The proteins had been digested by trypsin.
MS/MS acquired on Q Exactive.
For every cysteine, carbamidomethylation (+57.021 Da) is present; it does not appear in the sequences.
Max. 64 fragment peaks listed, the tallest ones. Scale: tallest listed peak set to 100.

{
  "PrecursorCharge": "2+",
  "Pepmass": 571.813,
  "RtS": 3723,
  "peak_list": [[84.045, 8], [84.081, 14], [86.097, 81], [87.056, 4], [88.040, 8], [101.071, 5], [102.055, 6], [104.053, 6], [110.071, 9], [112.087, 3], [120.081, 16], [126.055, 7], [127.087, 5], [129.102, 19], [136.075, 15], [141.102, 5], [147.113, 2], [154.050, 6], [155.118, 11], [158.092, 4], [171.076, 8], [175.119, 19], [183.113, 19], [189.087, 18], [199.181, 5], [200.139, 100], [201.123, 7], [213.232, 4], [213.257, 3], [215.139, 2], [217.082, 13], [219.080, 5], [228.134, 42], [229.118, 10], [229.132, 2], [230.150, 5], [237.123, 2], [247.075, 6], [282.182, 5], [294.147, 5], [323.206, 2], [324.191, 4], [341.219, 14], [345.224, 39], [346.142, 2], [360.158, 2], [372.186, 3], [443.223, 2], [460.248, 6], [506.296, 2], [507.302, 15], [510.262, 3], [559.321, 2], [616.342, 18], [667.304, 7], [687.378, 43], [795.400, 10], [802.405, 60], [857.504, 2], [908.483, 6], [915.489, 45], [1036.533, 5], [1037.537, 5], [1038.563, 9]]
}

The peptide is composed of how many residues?
It has 11 residues.

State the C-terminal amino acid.
That is arginine (R).

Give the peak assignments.
y1	175.119
y3	345.224
y4	460.248
y5	559.321
y6	616.342
y7	687.378
y8	802.405
y9	915.489
b2	228.134
b3	341.219
y1-NH3	158.092
y4-NH3	443.223
b3-H2O	323.206
b3-NH3	324.191
a1	87.056
a2	200.139
internal ID-CO	201.123
internal ID	229.118
immonium L/I	86.097
immonium D	88.040
immonium R-NH3	112.087

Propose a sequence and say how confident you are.
#1 NLIDAGVDGLR - 0.99